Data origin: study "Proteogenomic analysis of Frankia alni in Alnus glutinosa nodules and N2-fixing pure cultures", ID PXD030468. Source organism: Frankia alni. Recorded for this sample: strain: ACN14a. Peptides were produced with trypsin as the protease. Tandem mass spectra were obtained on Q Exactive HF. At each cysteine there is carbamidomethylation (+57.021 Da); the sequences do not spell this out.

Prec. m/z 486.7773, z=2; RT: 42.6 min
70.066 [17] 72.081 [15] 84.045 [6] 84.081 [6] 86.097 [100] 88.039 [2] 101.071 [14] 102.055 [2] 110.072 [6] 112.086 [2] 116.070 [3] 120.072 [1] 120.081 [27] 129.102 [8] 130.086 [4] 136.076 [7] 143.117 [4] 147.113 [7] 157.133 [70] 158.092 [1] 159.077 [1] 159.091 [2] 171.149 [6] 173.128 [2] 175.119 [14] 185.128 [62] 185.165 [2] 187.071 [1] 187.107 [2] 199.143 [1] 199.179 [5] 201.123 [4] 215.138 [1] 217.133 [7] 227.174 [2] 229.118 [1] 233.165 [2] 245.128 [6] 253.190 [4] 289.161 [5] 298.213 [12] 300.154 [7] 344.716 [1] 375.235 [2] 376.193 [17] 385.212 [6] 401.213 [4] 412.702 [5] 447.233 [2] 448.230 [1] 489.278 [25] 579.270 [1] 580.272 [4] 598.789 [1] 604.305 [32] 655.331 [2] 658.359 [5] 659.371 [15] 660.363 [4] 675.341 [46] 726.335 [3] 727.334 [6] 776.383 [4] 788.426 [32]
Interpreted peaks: 175.119 is y1, 289.161 is y3, 376.193 is y4, 489.278 is y5, 604.305 is y6, 675.341 is y7, 788.426 is y8, 185.128 is b2, 298.213 is b3, 158.092 is y1-NH3, 157.133 is a2, 159.077 is int AD-CO, 173.128 is int LS-CO, 187.071 is int AD, 199.179 is int LL-CO, 201.123 is int LS, 227.174 is int LL, 229.118 is int DL, 300.154 is int LAD, 86.097 is imm. L/I, 88.039 is imm. D, 112.086 is imm. R-NH3
Proposed peptides:
* ALLADLSGGR, confident
Modified residues: none
Calculated monoisotopic mass: 971.5400 Da
Precursor error: +0.1 ppm
Share of listed intensity explained: 66%
Cleavages seen: 7 of 9
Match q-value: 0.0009
Source protein: Positive regulator of sigma-B (FRAAL1275, Q0RR85)
Protein positions: 75-84
Neutral mass: 971.540 Da
Order not shown by the fragments: A1-L2